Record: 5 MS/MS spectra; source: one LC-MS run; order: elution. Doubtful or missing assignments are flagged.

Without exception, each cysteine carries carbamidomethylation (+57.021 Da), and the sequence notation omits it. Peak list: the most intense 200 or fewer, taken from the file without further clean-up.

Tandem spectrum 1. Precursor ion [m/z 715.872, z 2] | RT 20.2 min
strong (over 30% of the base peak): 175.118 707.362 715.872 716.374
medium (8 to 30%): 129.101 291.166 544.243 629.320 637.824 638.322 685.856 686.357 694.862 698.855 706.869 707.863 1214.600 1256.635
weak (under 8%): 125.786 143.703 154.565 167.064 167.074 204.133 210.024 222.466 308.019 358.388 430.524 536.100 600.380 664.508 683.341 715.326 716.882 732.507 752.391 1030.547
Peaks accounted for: none made
Proposed peptide: unidentified

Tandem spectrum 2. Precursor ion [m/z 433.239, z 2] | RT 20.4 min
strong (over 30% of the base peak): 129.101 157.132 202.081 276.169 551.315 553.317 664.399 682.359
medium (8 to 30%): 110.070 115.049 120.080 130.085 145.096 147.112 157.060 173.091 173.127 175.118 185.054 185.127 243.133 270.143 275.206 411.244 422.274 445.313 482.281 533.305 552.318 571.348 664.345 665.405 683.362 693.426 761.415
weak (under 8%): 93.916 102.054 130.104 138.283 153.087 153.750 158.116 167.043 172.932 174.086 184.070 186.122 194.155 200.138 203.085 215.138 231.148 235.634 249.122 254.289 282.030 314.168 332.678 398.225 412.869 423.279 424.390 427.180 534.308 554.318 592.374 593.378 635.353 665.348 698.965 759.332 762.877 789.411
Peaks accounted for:
  147.112 y1
  275.206 y2
  422.274 y3
  551.315 y4
  664.399 y5
  202.081 b2
  129.101 y1-H2O
  130.085 y1-NH3
  533.305 y4-H2O
  761.415 y6-NH3
  184.070 b2-H2O
  185.054 b2-NH3
  427.180 b4-NH3
  174.086 a2
  102.054 imm E
  120.080 imm F
  130.104 y1-H2O M+1
  203.085 b2 M+1
  423.279 y3 M+1
  534.308 y4-H2O M+1
  552.318 y4 M+1
  665.405 y5 M+1
Proposed peptide: SNLEFKK (confidence 90%)
Probably mixed in: ALEAAVHR, charge 2, m/z 433.74; its peaks: y1 175.118, b2 185.127, b3 314.168, y3 411.244, y4 482.281, y5 553.317, y6 682.359

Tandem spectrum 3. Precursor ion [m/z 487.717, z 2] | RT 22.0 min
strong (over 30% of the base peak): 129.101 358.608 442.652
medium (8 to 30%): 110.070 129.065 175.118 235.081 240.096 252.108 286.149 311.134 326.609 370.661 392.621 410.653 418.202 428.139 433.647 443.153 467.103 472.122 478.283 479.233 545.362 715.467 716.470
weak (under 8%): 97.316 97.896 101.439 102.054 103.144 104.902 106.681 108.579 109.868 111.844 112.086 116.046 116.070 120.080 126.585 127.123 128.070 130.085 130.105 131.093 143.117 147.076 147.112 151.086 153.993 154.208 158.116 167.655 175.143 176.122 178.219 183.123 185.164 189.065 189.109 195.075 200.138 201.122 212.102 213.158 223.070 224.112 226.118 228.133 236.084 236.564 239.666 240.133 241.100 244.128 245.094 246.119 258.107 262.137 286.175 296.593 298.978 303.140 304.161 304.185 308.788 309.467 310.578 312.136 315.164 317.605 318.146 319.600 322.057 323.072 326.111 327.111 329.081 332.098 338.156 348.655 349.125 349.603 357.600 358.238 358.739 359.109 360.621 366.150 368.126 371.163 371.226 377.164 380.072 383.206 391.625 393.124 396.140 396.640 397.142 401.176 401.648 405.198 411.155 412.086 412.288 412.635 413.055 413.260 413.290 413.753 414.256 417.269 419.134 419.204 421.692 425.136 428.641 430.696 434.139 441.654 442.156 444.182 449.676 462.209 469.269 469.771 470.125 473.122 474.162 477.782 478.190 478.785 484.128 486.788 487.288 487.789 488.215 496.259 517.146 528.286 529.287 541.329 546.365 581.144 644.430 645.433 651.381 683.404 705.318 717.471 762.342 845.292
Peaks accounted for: none made
Proposed peptide: not identified

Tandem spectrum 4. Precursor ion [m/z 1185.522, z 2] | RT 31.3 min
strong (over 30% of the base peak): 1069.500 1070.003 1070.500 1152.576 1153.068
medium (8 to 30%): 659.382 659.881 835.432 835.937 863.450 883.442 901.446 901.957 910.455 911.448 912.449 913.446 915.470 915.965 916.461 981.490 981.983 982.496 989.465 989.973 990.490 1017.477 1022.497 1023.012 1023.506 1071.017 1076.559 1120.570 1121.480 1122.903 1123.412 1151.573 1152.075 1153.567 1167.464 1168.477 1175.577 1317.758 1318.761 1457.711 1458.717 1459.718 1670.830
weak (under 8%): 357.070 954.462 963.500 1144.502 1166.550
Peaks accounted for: none made
Proposed peptide: no peptide assigned

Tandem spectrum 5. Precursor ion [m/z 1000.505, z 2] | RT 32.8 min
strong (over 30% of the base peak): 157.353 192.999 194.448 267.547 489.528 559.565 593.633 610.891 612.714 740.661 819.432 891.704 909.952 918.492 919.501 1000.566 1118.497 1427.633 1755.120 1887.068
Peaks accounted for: none made
Proposed peptide: no peptide assigned

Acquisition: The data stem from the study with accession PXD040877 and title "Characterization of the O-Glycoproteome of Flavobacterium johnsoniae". Sample from Flavobacterium johnsoniae UW101. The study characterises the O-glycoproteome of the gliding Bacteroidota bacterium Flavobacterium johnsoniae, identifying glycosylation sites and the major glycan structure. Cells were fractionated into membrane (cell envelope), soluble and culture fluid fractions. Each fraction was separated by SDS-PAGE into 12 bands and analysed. Sample conditions: strain: UW101; material: soluble fraction; extract: SDS-PAGE gel bands, trypsin digest. The proteins were cleaved with trypsin. The peptides were measured on Orbitrap Fusion Lumos.